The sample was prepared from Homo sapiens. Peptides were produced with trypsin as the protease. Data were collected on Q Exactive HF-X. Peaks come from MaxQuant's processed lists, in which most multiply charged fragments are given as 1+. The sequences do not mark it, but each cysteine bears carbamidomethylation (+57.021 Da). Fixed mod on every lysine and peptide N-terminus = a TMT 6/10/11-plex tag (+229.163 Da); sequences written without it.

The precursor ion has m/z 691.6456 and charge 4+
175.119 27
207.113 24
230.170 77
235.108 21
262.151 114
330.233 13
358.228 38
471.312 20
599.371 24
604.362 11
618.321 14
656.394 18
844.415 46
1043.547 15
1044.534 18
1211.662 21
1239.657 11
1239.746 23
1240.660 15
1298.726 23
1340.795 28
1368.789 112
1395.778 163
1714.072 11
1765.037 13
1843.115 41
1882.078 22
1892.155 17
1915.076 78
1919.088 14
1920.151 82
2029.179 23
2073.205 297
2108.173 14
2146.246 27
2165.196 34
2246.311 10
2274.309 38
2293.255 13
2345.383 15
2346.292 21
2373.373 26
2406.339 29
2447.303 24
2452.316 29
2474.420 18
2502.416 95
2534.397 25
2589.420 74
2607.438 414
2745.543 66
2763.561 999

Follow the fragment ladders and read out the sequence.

The precursor at m/z 691.6456 with charge 4+ has a neutral mass of 2762.553 Da.

Reading from the C-terminal end, the y series starts at water plus a proton (19.018):
y1 175.119: +156.101 = R
y2 262.151: +87.032 = S
y ion 618.321: +356.170 = a gap, left open
y ion 844.415: +226.094 = possibly E + P
y ion 1298.726: +454.311 = possibly K(+229.16) + P
y ion 1395.778: +97.052 = P
y ion 1882.078: +486.300 = possibly E + K(+229.16)
y ion 2108.173: +226.095 = possibly E + P
y ion 2165.196: +57.023 = G
y ion 2293.255: +128.059 = Q
y ion 2406.339: +113.084 = L/I
From the final y ion to the whole peptide (MH+): 357.22 = Q with the terminal +229.16

Reading the b ions from the N-terminus, with a proton (1.007) as the start:
b1 358.228: +357.221 = Q with the terminal +229.16
b2 471.312: +113.084 = L/I
b3 599.371: +128.059 = Q
b4 656.394: +57.023 = G
b ion 1239.746: +583.352 = a gap, left open
b ion 1368.789: +129.043 = E
b ion 1920.151: +551.362 = a gap, left open
b ion 2146.246: +226.095 = possibly E + P
b ion 2274.309: +128.063 = Q
b ion 2373.373: +99.064 = V
b ion 2502.416: +129.043 = E
Spacing between the final b ion and MH+ minus water: 243.13 = possibly R + S

From b 1239.746, y 1882.078 and the neutral mass: 357.26 = K(+229.16)

These steps get as far as QLQG<226.095>KEP<454.311><226.095>QVESR, leaving the gaps open. Read L as L or I.

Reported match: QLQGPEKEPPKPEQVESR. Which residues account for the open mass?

226.095 = PE (calculated 226.095)
454.311 = PK[TMT6plex] (calculated 454.311)
226.095 = PE (calculated 226.095)
Whole peptide: calculated 2762.554 Da, measured 2762.553.

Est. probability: 0.99
Identified fragments: 175.12 (y1) | 230.17 (tag ion) | 262.15 (y2) | 330.23 (a1) | 358.23 (b1) | 471.31 (b2) | 599.37 (b3) | 618.32 (y5) | 656.39 (b4) | 844.42 (y7) | 1239.75 (b7) | 1298.73 (y9) | 1340.80 (a8) | 1368.79 (b8) | 1395.78 (y10) | 1882.08 (y12) | 1892.16 (a11) | 1920.15 (b11) | 2108.17 (y14) | 2146.25 (b13) | 2165.20 (y15) | 2246.31 (a14) | 2274.31 (b14) | 2293.26 (y16) | 2345.38 (a15) | 2373.37 (b15) | 2406.34 (y17) | 2474.42 (a16) | 2502.42 (b16) | 2763.56 (precursor)